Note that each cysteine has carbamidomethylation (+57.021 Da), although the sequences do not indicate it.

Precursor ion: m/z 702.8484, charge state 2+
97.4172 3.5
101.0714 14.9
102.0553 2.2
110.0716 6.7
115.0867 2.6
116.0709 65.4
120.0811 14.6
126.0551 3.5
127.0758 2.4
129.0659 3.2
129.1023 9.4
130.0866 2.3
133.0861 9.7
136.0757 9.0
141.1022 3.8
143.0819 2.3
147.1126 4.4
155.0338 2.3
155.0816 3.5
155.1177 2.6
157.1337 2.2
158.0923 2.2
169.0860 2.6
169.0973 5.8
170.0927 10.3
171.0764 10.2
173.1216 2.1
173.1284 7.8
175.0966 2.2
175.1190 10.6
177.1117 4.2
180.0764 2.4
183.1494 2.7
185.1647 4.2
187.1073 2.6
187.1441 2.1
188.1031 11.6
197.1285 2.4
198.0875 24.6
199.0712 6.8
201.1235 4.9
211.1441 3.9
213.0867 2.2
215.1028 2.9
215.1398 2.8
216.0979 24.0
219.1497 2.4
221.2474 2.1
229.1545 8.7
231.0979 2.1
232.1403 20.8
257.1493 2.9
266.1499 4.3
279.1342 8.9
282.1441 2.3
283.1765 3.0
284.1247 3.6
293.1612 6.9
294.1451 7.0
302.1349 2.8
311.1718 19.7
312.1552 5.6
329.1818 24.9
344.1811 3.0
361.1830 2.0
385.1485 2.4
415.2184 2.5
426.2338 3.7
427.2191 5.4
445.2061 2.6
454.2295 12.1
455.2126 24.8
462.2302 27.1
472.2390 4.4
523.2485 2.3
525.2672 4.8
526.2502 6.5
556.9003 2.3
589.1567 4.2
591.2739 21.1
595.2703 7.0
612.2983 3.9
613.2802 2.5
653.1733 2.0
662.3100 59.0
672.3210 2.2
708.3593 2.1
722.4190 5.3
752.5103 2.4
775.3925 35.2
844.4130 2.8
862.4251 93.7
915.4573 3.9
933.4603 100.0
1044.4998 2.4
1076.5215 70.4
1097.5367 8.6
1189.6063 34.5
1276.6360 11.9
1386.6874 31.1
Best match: QSLE[+14.0157]ASLAETEGR, 90%
Modified residues: methylation on E4; Molecular formula: C57H97N17O24; Calculated monoisotopic mass: 1403.6892 Da; Error: -5.0 ppm; Matched intensity: 69%; Bonds covered: 12 of 12; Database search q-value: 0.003
Interpreted peaks: a1 101.0714, E immonium 102.0553, y1-NH3 158.0923, internal SL-CO 173.1284, y1 175.1190, internal E[+14.0157]A-CO 187.1073, a2 188.1031, b2-H2O 198.0875, b2-NH3 199.0712, internal SL 201.1235, internal ET-H2O 213.0867, internal E[+14.0157]A 215.1028, b2 216.0979, internal LE[+14.0157]-CO 229.1545, internal ET 231.0979, y2 232.1403, internal LE[+14.0157] 257.1493, internal E[+14.0157]AS-H2O 284.1247, internal E[+14.0157]AS 302.1349, b3-H2O 311.1718, b3-NH3 312.1552, b3 329.1818, internal SLE[+14.0157] 344.1811, y3 361.1830, internal SLE[+14.0157]A 415.2184, y4-NH3 445.2061, b4-H2O 454.2295, b4-NH3 455.2126, y4 462.2302, b4 472.2390, b5-H2O 525.2672, b5-NH3 526.2502, y5 591.2739, b6-H2O 612.2983, b6-NH3 613.2802, y6 662.3100, y7 775.3925, y8-H2O 844.4130, y8 862.4251, y9-H2O 915.4573, y9 933.4603, y10 1076.5215, y11 1189.6063, y12 1276.6360

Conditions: Species in the dataset: Homo sapiens and Mus musculus. Sample conditions: strain: C2 myotubes; material: myotube lysate pull-down eluate (gel band). The digesting enzyme was trypsin. Spectra from Q Exactive. Fragment peaks have been charge-reduced to 1+ wherever their charge could be determined.